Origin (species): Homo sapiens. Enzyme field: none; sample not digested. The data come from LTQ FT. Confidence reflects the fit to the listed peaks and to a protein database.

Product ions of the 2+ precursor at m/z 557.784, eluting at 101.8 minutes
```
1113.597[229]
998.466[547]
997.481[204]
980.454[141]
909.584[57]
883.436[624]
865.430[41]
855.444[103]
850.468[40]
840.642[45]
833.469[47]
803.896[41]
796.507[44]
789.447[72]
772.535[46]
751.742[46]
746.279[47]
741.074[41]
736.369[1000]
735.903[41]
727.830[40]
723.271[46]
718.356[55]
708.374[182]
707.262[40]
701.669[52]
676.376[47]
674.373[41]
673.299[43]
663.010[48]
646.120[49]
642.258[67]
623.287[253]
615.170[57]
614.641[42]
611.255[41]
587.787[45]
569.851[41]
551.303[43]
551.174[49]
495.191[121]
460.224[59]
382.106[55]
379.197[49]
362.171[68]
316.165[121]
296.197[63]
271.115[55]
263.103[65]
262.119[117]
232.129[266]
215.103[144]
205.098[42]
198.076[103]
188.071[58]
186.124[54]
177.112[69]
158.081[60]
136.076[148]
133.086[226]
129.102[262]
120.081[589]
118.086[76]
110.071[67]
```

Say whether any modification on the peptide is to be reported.
Nope.

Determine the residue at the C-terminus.
The residue is valine (V).

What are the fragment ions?
118.086 y1, 120.081 F immonium, 136.076 Y immonium, 215.103 y2-NH3, 232.129 y2, 262.119 int FN, 362.171 y3-NH3, 379.197 y3, 382.106 int CDY, 460.224 b4, 495.191 int ICDY, 623.287 b5, 708.374 a6, 718.356 b6-H2O, 736.369 b6, 855.444 a7, 865.430 b7-H2O, 883.436 b7, 980.454 b8-NH3, 997.481 b8

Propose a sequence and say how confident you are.
KICDYLFNV
Posterior probability: 99%

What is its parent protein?
Double-stranded RNA-specific adenosine deaminase (ADAR, P55265), residues 302 to 310.

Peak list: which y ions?
y1, y2 and y3.

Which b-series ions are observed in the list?
b4, b5, b6, b7 and b8.

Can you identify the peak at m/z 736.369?
m/z 736.369 corresponds to b6, i.e. the first 6 residues (KICDYL), charge 1+.